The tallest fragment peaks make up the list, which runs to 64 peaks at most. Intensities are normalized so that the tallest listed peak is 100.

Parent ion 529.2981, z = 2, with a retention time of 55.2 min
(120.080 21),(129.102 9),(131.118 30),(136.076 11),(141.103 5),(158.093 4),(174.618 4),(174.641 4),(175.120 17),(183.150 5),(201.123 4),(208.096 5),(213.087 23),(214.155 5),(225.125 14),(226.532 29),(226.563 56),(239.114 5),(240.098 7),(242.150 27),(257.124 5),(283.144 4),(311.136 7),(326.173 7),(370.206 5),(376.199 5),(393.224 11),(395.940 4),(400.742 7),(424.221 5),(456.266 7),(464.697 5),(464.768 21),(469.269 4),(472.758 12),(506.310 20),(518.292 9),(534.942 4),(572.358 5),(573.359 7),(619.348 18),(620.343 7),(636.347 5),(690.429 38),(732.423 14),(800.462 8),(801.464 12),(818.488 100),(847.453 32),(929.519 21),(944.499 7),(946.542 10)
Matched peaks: 158.09: y1-NH3 | 175.12: y1 | 183.15: a2 | 326.17: b3 | 472.76: y8^2 | 518.29: y4 | 619.35: y5 | 732.42: y6 | 847.45: y7 | 944.50: y8
Top candidate: LPDITLTER
Estimated confidence: confident, 99%
Could also be: none
Formula: C46H80N12O16
Calculated monoisotopic mass: 1056.5815 Da
Mass error: +0.1 ppm
Cleavages seen: 6 of 8
Observed mass: 1056.582 Da
Residues the ladder does not order: L6-E8

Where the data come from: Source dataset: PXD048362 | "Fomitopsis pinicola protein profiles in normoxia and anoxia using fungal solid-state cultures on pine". Sample source (organism): Fomitopsis pinicola. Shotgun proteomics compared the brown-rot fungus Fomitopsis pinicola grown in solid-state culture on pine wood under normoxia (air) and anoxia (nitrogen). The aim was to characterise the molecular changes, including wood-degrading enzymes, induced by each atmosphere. The proteins underwent trypsin digestion. Tandem mass spectra were obtained on Orbitrap Exploris 480.